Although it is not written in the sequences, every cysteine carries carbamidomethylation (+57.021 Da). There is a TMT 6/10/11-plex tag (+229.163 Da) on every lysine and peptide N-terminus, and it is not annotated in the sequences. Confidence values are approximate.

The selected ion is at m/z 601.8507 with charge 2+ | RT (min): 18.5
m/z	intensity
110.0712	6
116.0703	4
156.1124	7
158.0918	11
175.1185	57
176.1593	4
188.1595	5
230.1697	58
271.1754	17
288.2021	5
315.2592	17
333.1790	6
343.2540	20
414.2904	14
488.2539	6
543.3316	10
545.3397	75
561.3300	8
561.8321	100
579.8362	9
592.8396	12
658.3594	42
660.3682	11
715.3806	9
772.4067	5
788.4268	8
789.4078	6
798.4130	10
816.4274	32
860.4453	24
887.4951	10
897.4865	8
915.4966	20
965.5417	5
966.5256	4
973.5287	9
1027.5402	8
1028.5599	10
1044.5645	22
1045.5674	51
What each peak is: y1 175.1185, y2 288.2021, y5 545.3397, y6 660.3682, y7 789.4078, y8 860.4453, b1 343.2540, b2 414.2904, b3 543.3316, b4 658.3594, b5 715.3806, b6 816.4274, b7 915.4966, y1-17 158.0918, y2-17 271.1754, b6-18 798.4130, b7-18 897.4865, a1 315.2592, precursor-18^2 592.8396, whole tag 230.1697
Candidates: {"LAEDGTVLR": 0.99}
Molecular formula: C49[13C]4H92N13[15N]O17
Bond coverage: 8 of 8
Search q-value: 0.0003
Source protein: 5'-nucleotidase domain-containing protein 1 (NT5DC1, E1C3Z6)
Residues: 78-86
Taxon: Gallus gallus
Residues whose order the peaks leave open: none

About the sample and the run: The sample analysed here came from Gallus gallus. The sample: strain: specific-pathogen-free chicken; material: bursa of Fabricius; fraction: 5. The proteins were cleaved with trypsin. These are HCD spectra acquired on Q Exactive Plus.